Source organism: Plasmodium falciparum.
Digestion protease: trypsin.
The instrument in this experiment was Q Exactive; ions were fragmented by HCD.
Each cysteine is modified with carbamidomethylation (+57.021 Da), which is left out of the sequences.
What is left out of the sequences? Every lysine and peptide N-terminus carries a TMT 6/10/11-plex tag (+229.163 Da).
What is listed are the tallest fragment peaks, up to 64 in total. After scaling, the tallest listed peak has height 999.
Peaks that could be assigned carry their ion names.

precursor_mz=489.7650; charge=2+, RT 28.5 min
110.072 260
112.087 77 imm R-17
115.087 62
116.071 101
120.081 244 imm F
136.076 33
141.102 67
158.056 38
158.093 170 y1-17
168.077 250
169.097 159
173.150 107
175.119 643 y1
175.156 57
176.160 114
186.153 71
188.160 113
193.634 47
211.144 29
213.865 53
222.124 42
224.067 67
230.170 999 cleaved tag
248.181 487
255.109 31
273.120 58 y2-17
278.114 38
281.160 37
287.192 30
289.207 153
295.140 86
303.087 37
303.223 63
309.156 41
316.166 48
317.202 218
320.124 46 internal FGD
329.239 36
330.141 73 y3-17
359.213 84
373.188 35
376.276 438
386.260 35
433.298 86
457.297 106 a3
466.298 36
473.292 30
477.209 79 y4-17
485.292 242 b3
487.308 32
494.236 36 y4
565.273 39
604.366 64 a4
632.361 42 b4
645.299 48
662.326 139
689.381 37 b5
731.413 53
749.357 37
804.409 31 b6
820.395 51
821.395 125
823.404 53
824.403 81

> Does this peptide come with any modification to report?
None.

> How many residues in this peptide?
7 amino acid residues.

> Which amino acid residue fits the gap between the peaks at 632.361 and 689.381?
The separation is 57.020, consistent with glycine (G) at residue mass 57.021.

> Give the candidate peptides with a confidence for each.
APSFGDR
Confidence: fairly high

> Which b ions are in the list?
b3, b4, b5 and b6.